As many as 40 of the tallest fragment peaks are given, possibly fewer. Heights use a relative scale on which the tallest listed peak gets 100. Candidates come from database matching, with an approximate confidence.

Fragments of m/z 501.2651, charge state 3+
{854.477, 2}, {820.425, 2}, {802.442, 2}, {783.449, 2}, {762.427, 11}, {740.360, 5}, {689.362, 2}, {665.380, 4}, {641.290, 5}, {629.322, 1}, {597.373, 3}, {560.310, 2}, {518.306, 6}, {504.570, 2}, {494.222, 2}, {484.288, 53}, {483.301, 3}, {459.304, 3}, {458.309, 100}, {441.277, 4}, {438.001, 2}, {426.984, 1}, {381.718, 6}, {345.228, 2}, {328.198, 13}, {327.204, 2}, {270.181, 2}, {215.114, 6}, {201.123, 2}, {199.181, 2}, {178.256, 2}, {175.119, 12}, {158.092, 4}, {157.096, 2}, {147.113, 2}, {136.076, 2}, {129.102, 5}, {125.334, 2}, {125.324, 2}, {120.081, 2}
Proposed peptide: KSDYFVPFSAGKR (high)
PTMs: none
Elemental formula: C70H104N18O19
Calculated mass: 1500.7725 Da
Mass error: +0.6 ppm
Matched intensity: 20%
Backbone bonds with an ion: 6 of 12
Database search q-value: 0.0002
Residues whose order the peaks leave open: K1-Y4, S9-K12
Annotated peaks:
{854.477, 2} "n/a", {820.425, 2} "n/a", {802.442, 2} "n/a", {783.449, 2} "n/a", {762.427, 11} "y7+", {740.360, 5} "b6+", {689.362, 2} "n/a", {665.380, 4} "y6+", {641.290, 5} "b5+", {629.322, 1} "n/a", {597.373, 3} "n/a", {560.310, 2} "n/a", {518.306, 6} "y5+", {504.570, 2} "n/a", {494.222, 2} "b4+", {484.288, 53} "n/a", {483.301, 3} "n/a", {459.304, 3} "n/a", {458.309, 100} "n/a", {441.277, 4} "n/a", {438.001, 2} "n/a", {426.984, 1} "n/a", {381.718, 6} "y7++", {345.228, 2} "n/a", {328.198, 13} "n/a", {327.204, 2} "n/a", {270.181, 2} "n/a", {215.114, 6} "n/a", {201.123, 2} "n/a", {199.181, 2} "n/a", {178.256, 2} "n/a", {175.119, 12} "y1+", {158.092, 4} "y1-NH3+", {157.096, 2} "n/a", {147.113, 2} "n/a", {136.076, 2} "imm. Y", {129.102, 5} "n/a", {125.334, 2} "n/a", {125.324, 2} "n/a", {120.081, 2} "imm. F"

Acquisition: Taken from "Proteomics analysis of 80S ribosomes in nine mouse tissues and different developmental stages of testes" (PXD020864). The sample material stems from Mus musculus. The sample: material: liver; time: adult; extract: 80S ribosome (monosome) proteins. The enzyme used for digestion was trypsin. Spectra from Orbitrap Fusion Lumos, fragmentation method HCD.